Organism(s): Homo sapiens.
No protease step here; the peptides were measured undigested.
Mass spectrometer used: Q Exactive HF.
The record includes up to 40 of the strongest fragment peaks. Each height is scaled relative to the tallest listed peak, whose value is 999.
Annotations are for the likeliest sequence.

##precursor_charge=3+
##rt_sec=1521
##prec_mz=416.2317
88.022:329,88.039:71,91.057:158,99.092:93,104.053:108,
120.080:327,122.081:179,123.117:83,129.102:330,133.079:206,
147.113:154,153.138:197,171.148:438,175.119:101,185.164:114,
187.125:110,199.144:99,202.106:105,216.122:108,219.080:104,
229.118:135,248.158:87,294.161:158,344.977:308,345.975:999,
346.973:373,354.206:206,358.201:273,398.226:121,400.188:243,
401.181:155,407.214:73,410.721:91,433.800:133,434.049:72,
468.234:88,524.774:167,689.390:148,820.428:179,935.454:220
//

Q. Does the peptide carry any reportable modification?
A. None to report.

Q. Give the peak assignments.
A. 147.113 (y(1)), 689.390 (y(6)), 820.428 (y(7)), 410.721 (y(7)^2+), 935.454 (y(8)), 468.234 (y(8)^2+), 524.774 (y(9)^2+), 199.144 (b(2)), 129.102 (y(1)-H2O), 171.148 (a(2)), 88.039 (imm(D)), 104.053 (imm(M))

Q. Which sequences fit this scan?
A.
#1 VVIDMSGLREK (confidence 99%)

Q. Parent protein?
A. Plastin-2 (LCP1, P13796), residues 318 to 328.

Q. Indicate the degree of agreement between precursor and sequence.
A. Compared with the calculated m/z (416.2323), the error amounts to -1.5 ppm.

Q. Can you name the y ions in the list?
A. y1, y6, y7, y8 and y9.